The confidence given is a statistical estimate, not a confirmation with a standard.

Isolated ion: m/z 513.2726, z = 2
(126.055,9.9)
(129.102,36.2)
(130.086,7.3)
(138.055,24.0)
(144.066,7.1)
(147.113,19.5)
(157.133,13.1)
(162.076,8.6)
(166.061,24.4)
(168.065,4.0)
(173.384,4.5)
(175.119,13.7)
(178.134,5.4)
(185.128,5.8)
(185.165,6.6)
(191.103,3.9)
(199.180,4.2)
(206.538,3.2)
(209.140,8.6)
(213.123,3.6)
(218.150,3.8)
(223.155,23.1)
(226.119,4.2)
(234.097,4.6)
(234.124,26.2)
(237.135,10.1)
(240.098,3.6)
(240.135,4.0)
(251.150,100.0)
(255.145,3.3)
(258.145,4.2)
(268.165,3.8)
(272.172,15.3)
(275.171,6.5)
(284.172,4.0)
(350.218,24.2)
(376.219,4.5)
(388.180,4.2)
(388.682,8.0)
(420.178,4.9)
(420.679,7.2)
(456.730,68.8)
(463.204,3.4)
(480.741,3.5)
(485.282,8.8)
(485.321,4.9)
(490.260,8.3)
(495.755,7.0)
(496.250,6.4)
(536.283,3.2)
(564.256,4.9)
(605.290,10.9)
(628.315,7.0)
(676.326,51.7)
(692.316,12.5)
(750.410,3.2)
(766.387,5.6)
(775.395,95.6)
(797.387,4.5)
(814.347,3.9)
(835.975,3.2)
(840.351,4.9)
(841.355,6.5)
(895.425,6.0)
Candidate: LHVADNTGAK
Confidence in the match: 99%
Error: +0.5 ppm | Share of listed intensity explained: 60% | Bond coverage: 9 of 9 | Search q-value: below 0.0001
Peak assignments: 147.11 -> y1+, 218.15 -> y2+, 275.17 -> y3+, 376.22 -> y4+, 490.26 -> y5+, 605.29 -> y6+, 676.33 -> y7+, 775.40 -> y8+, 456.73 -> y9++, 251.15 -> b2+, 350.22 -> b3+, 536.28 -> b5+, 129.10 -> y1-H2O+, 130.09 -> y1-NH3+, 258.15 -> y3-NH3+, 895.43 -> y9-NH3+, 223.16 -> a2+, 209.14 -> int HV-CO, 237.14 -> int HV

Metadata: Experimental condition: organism: human gut microbiota; material: fecal microbes (stool). The proteins were cleaved with trypsin. Run on Orbitrap Fusion, fragmented with HCD.